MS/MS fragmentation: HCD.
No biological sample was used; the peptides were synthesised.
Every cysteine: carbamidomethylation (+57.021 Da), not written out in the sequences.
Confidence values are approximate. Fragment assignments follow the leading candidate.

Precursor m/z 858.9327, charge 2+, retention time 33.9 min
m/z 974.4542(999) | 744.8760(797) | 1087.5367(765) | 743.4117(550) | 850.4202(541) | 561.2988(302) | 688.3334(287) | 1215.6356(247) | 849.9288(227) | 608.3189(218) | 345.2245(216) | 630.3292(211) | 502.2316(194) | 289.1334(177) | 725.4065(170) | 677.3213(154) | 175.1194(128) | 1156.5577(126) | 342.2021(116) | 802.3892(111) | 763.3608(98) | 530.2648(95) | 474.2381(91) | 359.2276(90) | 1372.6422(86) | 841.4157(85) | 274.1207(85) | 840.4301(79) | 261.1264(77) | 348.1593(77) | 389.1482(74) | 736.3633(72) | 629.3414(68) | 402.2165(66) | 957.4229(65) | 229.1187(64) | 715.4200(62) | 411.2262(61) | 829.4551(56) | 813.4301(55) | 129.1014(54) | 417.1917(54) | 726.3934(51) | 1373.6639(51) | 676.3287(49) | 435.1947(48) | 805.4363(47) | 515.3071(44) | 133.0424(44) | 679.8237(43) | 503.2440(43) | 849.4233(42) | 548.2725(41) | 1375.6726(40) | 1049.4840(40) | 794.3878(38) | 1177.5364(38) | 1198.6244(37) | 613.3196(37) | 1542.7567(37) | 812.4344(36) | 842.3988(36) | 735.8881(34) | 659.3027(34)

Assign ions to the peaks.
y1 +R at 175.1194, y3 +AV at 345.2245, y5 +TD at 561.2988, y6 +D at 676.3287, y7 +S at 763.3608, y9 +NP at 974.4542, y10 +L at 1087.5367, y11 +K at 1215.6356, y11++ at 608.3189, y12 +C at 1375.6726, y12++ at 688.3334, y13++ +L at 744.8760, y14++ +D at 802.3892, b2 +LD at 229.1187, b3 +L at 342.2021, b4 +C at 502.2316, b5 +K at 630.3292, b6 +L at 743.4117, b10 at 1156.5577, b12 +TD at 1372.6422, b14 +AV at 1542.7567, y6-NH3 at 659.3027, y8-H2O at 842.3988, y9-NH3 at 957.4229, y12-NH3++ at 679.8237, y13-NH3++ at 736.3633, b6-H2O at 725.4065, b6-NH3 at 726.3934, b7-NH3 at 840.4301, a4 at 474.2381, a6 at 715.4200, precursor-H2O++ at 849.9288, precursor-NH3++ at 850.4202, internal LC at 274.1207, internal CK at 289.1334, internal DLC at 389.1482, internal LCK at 402.2165, imm. C(cam) at 133.0424

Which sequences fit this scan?
LDLCKLNPSDTDAVR
Probability: 0.99
Alternative assignments: n/a